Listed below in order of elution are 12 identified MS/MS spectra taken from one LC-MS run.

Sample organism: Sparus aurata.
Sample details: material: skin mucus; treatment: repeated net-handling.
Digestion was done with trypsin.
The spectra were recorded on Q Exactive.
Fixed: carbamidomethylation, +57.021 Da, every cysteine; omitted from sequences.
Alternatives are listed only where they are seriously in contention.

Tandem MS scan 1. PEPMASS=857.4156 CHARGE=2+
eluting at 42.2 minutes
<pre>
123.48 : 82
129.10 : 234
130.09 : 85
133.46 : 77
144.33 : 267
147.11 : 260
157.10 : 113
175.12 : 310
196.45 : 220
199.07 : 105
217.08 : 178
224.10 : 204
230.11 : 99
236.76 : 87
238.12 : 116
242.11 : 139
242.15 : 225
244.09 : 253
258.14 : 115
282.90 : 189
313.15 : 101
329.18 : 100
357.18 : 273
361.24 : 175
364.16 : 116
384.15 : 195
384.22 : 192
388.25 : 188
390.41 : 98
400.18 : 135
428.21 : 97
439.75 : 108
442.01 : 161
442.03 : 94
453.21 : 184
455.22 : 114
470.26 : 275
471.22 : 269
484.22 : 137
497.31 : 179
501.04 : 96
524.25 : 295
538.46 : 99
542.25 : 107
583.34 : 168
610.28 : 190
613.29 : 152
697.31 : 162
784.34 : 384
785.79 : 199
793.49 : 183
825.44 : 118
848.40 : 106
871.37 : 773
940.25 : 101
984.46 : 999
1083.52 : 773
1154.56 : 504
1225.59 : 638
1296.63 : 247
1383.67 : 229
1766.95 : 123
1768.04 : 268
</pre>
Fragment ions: {"175.12": "y(1) +R", "610.28": "y(6)", "697.31": "y(7) +S", "784.34": "y(8) +S", "871.37": "y(9) +S", "984.46": "y(10) +L", "1083.52": "y(11) +V", "1154.56": "y(12) +A", "1225.59": "y(13) +A", "1296.63": "y(14) +A", "1383.67": "y(15) +S", "484.22": "y(10)-NH3^2", "242.11": "b(3)-H2O", "313.15": "b(4)-H2O", "400.18": "b(5)-H2O", "471.22": "b(6)-H2O", "542.25": "b(7)-H2O", "825.44": "b(10)-H2O", "848.40": "parent-H2O^2", "230.11": "internal ASA", "242.15": "internal AAV"}
Sequence: ASTASAAAVLSSSSSSSSR (confidence 99%)

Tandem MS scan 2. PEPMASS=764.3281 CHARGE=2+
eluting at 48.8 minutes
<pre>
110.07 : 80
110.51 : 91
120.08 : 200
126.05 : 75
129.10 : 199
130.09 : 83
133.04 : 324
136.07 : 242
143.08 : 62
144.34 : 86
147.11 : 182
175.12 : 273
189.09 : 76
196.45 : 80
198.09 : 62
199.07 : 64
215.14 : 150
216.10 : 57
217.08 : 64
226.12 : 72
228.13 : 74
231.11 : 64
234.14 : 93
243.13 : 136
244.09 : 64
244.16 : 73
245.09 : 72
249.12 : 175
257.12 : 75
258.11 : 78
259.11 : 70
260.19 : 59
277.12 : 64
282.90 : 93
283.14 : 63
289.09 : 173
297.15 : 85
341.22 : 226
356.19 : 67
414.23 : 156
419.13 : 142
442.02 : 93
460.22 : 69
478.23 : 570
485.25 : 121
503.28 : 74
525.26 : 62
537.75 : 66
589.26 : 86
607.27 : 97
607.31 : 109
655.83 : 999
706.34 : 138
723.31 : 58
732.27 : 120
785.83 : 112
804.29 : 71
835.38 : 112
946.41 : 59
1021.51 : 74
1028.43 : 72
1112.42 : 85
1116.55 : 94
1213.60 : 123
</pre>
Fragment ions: {"147.11": "y(1) +K", "234.14": "y(2) +S", "478.23": "y(4) +PM[Oxidation]", "607.27": "y(5) +E", "706.34": "y(6) +V", "835.38": "y(7) +E", "277.12": "b(2) +EF", "129.10": "y(1)-H2O", "130.09": "y(1)-NH3", "414.23": "y(4)-CH4SO", "460.22": "y(4)-H2O", "589.26": "y(5)-H2O", "946.41": "y(8)-NH3", "259.11": "b(2)-H2O", "419.13": "b(3)-H2O", "804.29": "b(6)-H2O", "249.12": "a(2)", "120.08": "immonium F", "133.04": "immonium C(cam)"}
Sequence: EFCQQEVEPM[Oxidation]SK (confidence 99%)

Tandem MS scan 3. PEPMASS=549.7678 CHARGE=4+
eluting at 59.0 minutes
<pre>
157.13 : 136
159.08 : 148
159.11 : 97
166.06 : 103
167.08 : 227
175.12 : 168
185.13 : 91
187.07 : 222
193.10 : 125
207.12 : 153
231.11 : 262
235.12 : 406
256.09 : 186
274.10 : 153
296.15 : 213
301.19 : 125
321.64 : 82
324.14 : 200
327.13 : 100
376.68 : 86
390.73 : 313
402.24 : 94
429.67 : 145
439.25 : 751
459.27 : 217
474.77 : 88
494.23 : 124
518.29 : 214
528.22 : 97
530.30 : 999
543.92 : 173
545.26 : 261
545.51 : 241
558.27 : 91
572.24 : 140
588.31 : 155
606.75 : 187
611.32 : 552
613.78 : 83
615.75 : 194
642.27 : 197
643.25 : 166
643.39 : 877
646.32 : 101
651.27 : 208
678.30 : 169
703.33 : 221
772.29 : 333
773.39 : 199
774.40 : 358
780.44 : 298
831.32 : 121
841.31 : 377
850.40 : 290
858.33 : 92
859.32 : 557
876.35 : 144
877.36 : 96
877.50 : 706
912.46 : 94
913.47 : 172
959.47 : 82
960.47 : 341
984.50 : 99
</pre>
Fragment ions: {"175.12": "y(1) +R", "459.27": "y(4) +NIG", "530.30": "y(5) +A", "643.39": "y(6) +I", "780.44": "y(7) +H", "390.73": "y(7)^2", "877.50": "y(8) +P", "439.25": "y(8)^2", "474.77": "y(9)^2 +A", "518.29": "y(10)^2 +S", "611.32": "y(12)^2 +GE", "646.32": "y(18)^3", "876.35": "b(7)", "528.22": "b(4)-NH3", "642.27": "b(5)-H2O", "643.25": "b(5)-NH3", "321.64": "b(5)-H2O^2", "772.29": "b(6)-NH3", "858.33": "b(7)-H2O", "859.32": "b(7)-NH3", "429.67": "b(7)-H2O^2", "572.24": "b(10)-H2O^2", "615.75": "b(11)-H2O^2", "651.27": "b(12)-H2O^2", "545.26": "parent-H2O^4", "545.51": "parent-NH3^4", "157.13": "internal IA-CO", "159.08": "internal SA", "185.13": "internal IA", "187.07": "internal GE", "207.12": "internal PH-CO", "235.12": "internal PH", "256.09": "internal GES-H2O", "274.10": "internal GES"}
Sequence: QMERDESVGESAPHIANIGR (confidence 99%)

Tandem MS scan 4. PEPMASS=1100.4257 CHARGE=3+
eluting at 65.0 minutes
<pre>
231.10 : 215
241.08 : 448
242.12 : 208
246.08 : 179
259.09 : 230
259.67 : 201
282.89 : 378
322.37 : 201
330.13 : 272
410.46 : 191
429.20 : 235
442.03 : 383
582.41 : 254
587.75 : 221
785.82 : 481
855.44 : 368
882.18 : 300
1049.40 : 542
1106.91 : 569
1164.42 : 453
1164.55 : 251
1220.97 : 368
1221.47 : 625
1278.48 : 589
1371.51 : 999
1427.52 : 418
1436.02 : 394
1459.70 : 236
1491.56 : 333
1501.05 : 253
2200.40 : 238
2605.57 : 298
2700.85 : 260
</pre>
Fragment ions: {"587.75": "y(9)^2", "1049.40": "y(16)^2", "1106.91": "y(17)^2 +D", "1164.42": "y(18)^2 +D", "1220.97": "y(19)^2 +L", "1278.48": "y(20)^2 +D", "1371.51": "y(22)^2 +GE", "1436.02": "y(23)^2 +E", "429.20": "b(4)", "1427.52": "y(23)-NH3^2", "1491.56": "y(24)-H2O^2", "231.10": "internal EE-CO", "241.08": "internal EE-H2O", "259.09": "internal EE", "330.13": "internal AEE", "1221.47": "y(19)^2 13C"}
Sequence: VAEEEGEDLDDEEYDEEEEEEDEDRPR (confidence 90%)

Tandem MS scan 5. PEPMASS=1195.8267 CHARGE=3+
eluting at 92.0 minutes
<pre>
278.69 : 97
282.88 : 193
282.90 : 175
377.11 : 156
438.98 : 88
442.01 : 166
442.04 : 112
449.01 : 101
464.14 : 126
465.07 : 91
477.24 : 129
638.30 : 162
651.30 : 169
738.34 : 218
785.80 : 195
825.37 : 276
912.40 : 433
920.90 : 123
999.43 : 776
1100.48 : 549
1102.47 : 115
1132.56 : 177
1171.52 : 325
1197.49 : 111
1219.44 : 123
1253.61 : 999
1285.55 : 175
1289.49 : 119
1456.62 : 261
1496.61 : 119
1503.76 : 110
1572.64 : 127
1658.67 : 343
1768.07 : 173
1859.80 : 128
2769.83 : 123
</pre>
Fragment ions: {"477.24": "y(4)", "651.30": "y(6) +SS", "738.34": "y(7) +S", "825.37": "y(8) +S", "912.40": "y(9) +S", "999.43": "y(10) +S", "1100.48": "y(11) +T", "1171.52": "y(12) +A", "1285.55": "y(13) +N", "1456.62": "y(15) +GN", "1658.67": "y(17) +SD", "377.11": "b(3) +TCD", "464.14": "b(4) +S", "920.90": "y(19)-H2O^2"}
Sequence: TCDSPDDSSLDFTSGAASLSDGNNATSSSSSSSQSR (confidence 90%)

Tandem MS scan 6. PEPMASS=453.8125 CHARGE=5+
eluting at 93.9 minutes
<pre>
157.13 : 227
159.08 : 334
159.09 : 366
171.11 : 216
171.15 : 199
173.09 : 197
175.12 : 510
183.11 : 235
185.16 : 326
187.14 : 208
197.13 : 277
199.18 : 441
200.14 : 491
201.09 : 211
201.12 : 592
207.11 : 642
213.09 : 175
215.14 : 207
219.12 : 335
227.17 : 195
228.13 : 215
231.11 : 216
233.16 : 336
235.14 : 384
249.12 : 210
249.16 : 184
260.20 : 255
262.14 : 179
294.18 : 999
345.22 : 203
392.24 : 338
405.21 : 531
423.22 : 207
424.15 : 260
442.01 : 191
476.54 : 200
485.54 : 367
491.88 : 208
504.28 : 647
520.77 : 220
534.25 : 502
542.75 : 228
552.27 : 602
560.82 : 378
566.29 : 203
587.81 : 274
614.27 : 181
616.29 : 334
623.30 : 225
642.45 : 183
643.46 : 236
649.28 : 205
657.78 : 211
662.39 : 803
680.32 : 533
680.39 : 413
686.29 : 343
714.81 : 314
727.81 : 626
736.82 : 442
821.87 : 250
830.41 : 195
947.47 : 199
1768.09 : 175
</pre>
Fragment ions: {"294.18": "y(2) +FK", "423.22": "y(3) +E", "552.27": "y(4) +E", "623.30": "y(5) +A", "680.32": "y(6) +G", "159.08": "b(2) +AS", "614.27": "b(10)^2", "657.78": "b(11)^2 +S", "686.29": "b(12)^2 +G", "736.82": "b(13)^2 +T", "821.87": "b(15)^2 +LG", "405.21": "y(3)-H2O", "534.25": "y(4)-H2O", "727.81": "b(13)-H2O^2"}
Sequence: ASFNHFDRDHSGTLGAEEFK (confidence 99%)

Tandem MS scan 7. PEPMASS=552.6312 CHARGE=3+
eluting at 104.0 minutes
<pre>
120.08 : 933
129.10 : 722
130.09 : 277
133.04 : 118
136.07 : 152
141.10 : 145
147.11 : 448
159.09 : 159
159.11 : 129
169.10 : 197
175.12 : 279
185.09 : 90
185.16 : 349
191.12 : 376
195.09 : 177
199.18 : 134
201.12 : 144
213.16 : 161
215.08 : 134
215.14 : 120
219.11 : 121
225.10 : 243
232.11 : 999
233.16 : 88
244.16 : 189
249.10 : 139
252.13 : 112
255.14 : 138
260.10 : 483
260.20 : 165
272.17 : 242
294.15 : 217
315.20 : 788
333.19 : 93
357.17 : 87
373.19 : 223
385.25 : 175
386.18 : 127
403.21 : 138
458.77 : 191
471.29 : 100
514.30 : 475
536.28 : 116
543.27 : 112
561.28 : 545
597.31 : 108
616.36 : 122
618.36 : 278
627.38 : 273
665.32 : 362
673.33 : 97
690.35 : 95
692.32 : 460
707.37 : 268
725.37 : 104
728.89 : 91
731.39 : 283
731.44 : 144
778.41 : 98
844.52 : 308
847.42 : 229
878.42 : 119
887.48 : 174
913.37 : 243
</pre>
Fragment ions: {"147.11": "y(1) +K", "260.20": "y(2) +I", "616.36": "y(5) +LQD", "731.39": "y(6) +D", "887.48": "y(8) +GV", "213.16": "b(2) +VI", "597.31": "b(6)", "129.10": "y(1)-H2O", "130.09": "y(1)-NH3", "185.16": "a(2)"}
Sequence: VIDPATATGVDLQDIK (confidence 90%)

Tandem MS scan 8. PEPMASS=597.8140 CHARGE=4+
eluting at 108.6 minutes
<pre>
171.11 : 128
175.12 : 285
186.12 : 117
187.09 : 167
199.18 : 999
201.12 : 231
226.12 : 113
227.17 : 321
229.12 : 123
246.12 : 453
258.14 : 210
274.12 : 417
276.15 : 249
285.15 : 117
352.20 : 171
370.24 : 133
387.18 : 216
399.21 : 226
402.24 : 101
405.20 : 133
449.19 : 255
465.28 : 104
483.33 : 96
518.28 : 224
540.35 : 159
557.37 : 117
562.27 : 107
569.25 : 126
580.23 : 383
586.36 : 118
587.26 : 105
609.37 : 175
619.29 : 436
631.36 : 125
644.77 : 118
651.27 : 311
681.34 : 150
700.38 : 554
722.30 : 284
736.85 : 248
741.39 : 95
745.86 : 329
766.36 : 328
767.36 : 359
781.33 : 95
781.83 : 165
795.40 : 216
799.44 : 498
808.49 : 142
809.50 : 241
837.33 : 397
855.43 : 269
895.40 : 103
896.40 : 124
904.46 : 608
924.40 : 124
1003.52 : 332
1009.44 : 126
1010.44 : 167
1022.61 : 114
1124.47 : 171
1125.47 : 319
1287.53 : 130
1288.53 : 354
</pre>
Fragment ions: {"276.15": "y(2) +EK", "405.20": "y(3) +E", "518.28": "y(4) +L", "631.36": "y(5) +I", "904.46": "y(8) +GTD", "1003.52": "y(9) +V", "681.34": "y(12)^2 +DDK", "745.86": "y(13)^2 +E", "795.40": "y(14)^2 +V", "370.24": "b(3) +KLQ", "483.33": "b(4) +I", "540.35": "b(5) +G", "700.38": "b(6) +C", "799.44": "b(7) +V", "258.14": "y(2)-H2O", "387.18": "y(3)-H2O", "736.85": "y(13)-H2O^2"}
Sequence: KLQIGCVVEDDKVGTDILEEK (confidence 99%)

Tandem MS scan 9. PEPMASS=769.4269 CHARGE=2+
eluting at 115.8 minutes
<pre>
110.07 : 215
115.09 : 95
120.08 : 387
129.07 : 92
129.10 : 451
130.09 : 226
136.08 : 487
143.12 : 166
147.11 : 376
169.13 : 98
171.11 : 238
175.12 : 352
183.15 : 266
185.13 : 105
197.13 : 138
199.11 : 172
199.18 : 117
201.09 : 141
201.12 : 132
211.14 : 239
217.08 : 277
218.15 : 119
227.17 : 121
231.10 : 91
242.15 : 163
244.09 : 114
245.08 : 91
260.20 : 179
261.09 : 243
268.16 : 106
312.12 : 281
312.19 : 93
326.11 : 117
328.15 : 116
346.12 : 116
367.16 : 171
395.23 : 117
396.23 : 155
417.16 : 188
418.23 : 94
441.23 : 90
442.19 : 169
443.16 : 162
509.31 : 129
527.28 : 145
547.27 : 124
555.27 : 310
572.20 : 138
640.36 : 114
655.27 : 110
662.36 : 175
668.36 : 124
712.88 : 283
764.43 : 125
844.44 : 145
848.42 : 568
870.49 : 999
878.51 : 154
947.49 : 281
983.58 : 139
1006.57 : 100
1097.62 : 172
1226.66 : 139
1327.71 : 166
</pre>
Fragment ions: {"147.11": "y(1) +K", "218.15": "y(2) +A", "418.23": "y(4) +EA", "547.27": "y(5) +E", "870.49": "y(8) +PLL", "983.58": "y(9) +L", "1097.62": "y(10) +N", "1226.66": "y(11) +E", "1327.71": "y(12) +T", "712.88": "y(13)^2 +P", "211.14": "b(2) +LP", "312.19": "b(3) +T", "441.23": "b(4) +E", "555.27": "b(5) +N", "668.36": "b(6) +L", "129.10": "y(1)-H2O", "130.09": "y(1)-NH3", "201.12": "y(2)-NH3", "183.15": "a(2)", "527.28": "a(5)", "640.36": "a(6)", "328.15": "internal PTE", "442.19": "internal PTEN"}
Sequence: LPTENLPLLEEAAK (confidence 99%)

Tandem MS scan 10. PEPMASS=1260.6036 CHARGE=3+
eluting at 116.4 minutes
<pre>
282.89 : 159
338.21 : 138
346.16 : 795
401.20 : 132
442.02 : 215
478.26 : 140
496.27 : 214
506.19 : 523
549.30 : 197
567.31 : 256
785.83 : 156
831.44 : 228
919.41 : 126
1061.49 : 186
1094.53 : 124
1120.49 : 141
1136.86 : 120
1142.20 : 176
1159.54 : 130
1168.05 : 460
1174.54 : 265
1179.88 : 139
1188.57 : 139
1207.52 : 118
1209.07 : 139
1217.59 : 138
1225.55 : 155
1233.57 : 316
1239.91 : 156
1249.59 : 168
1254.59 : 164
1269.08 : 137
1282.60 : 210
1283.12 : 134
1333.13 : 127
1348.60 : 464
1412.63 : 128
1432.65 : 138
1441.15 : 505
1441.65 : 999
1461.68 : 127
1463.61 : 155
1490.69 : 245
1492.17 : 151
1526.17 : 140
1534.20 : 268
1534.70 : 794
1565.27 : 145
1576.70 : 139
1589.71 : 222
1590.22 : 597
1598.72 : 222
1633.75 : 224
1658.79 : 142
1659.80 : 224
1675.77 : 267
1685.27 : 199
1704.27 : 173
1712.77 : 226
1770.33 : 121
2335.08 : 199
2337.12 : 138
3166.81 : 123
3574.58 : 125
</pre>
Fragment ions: {"346.16": "y(3) +PTE", "506.19": "y(4) +C", "919.41": "y(8)", "1120.49": "y(10) +NS", "1233.57": "y(11) +I", "1348.60": "y(12) +D", "1463.61": "y(13) +D", "1576.70": "y(14) +I", "1675.77": "y(15) +V", "1061.49": "y(19)^2", "2335.08": "y(21) +GR", "1168.05": "y(21)^2", "1225.55": "y(22)^2 +D", "1412.63": "y(25)^2 +CTI", "1441.15": "y(26)^2 +G", "1490.69": "y(27)^2 +V", "1534.20": "y(28)^2 +S", "1633.75": "y(30)^2 +AQ", "1712.77": "y(32)^2 +GT", "1179.88": "y(33)^3 +L", "1658.79": "b(16)", "1159.54": "y(21)-NH3^2", "1432.65": "y(26)-NH3^2", "1589.71": "y(29)-NH3^2", "1704.27": "y(32)-NH3^2", "338.21": "b(3)-H2O", "496.27": "b(5)-H2O", "567.31": "b(6)-H2O", "1254.59": "parent-H2O^3", "1441.65": "y(26)^2 13C", "1534.70": "y(28)^2 13C", "1590.22": "y(29)-NH3^2 13C", "1659.80": "b(16) 13C"}
Sequence: EILGTAQSVGCTIDGRPPHDVIDDINSGKVECPTE (confidence 99%)

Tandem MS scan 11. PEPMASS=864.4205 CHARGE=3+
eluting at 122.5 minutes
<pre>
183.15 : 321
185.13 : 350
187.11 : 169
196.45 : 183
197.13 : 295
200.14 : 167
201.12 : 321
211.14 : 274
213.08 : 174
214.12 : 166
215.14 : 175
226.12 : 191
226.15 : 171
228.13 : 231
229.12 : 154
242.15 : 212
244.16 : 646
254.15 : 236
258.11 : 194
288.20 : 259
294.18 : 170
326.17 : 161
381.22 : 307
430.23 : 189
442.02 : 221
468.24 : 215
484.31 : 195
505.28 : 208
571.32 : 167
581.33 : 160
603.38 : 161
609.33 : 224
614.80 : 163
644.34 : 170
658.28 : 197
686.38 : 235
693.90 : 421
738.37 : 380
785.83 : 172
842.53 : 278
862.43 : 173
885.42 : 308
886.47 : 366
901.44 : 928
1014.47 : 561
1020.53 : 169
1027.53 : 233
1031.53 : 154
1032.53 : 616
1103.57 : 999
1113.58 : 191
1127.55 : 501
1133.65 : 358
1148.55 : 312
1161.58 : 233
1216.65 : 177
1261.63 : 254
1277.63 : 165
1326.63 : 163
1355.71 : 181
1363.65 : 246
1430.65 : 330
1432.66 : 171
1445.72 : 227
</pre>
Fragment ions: {"244.16": "y(2) +PK", "381.22": "y(3) +H", "609.33": "y(5) +EV", "738.37": "y(6) +E", "901.44": "y(7) +Y", "1161.58": "y(9) +FL", "1363.65": "y(11) +SD", "484.31": "b(4)", "885.42": "b(8)", "1014.47": "b(9) +E", "1127.55": "b(10) +L", "614.80": "b(11)^2 +T", "1430.65": "b(13) +SD", "226.15": "y(2)-H2O", "581.33": "b(5)-H2O"}
Sequence: KLEIDNGDELTSDFLYEEVHPK (confidence 99%)

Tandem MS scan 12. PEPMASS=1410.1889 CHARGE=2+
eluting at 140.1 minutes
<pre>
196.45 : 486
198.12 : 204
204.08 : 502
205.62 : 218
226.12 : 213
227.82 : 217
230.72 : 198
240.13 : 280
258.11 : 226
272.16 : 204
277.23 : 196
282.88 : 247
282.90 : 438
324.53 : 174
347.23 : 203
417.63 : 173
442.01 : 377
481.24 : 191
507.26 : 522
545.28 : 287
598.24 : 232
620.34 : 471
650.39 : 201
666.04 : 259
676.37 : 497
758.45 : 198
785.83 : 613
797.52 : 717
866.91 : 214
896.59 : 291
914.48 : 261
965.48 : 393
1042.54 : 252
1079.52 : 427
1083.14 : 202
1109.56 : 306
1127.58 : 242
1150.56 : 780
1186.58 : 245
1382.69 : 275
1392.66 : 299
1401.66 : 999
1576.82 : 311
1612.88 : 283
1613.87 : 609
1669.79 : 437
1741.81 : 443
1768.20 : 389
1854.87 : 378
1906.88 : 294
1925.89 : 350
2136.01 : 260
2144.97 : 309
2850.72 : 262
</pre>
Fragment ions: {"347.23": "y(3) +TVK", "507.26": "y(4) +C", "620.34": "y(5) +L", "914.48": "y(7) +FF", "1042.54": "y(8) +Q", "1186.58": "y(10) +GS", "1401.66": "y(12) +TN", "1669.79": "y(15) +GPN", "1854.87": "y(17) +NA", "1925.89": "y(18) +A", "676.37": "b(7)", "965.48": "b(10) +SMA", "1079.52": "b(11) +N", "1150.56": "b(12) +A", "545.28": "b(6)-H2O", "226.12": "internal AGP"}
Sequence: HTGPGILSMANAGPNTNGSQFFLCTVK (confidence 90%)